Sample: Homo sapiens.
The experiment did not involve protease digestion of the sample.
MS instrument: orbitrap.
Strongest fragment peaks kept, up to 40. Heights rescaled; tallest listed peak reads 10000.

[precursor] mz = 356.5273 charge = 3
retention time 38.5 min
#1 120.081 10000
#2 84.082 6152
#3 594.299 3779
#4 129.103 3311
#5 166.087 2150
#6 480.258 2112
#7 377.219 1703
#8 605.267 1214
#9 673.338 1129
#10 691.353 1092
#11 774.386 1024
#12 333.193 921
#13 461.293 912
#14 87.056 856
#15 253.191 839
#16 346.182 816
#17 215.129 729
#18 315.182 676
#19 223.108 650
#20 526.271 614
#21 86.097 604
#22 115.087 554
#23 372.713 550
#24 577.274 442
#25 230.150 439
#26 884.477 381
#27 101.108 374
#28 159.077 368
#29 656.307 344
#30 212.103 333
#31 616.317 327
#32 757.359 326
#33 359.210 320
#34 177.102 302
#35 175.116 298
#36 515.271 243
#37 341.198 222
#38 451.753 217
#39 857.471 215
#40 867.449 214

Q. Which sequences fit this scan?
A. KTFPNRTGF
How sure: 99%

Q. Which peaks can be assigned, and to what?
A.
| m/z | ion |
|---|---|
| 84.082 | immonium K-NH3 |
| 87.056 | immonium N |
| 101.108 | a1 |
| 120.081 | immonium F |
| 159.077 | internal TG |
| 166.087 | y1 |
| 212.103 | internal PN |
| 223.108 | y2 |
| 230.150 | b2 |
| 346.182 | y6^2 |
| 359.210 | b3-H2O |
| 372.713 | b6^2 |
| 377.219 | b3 |
| 451.753 | b8^2 |
| 480.258 | y4 |
| 515.271 | internal FPNR |
| 526.271 | internal PNRTG |
| 577.274 | y5-NH3 |
| 594.299 | y5 |
| 673.338 | y6-H2O |
| 691.353 | y6 |
| 884.477 | b8-H2O |

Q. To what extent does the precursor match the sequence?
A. The m/z should be 356.5259 in theory, so the error is +3.8 ppm.

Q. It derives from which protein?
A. Prolyl 3-hydroxylase OGFOD1 (OGFOD1, Q8N543), residues 525 to 533.

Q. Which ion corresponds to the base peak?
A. The ion at m/z 120.081 is immonium F, corresponding to the immonium ion of phenylalanine.

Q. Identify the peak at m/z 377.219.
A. At m/z 377.219 the ion is b3, which denotes the first 3 residues (KTF), charge 1+.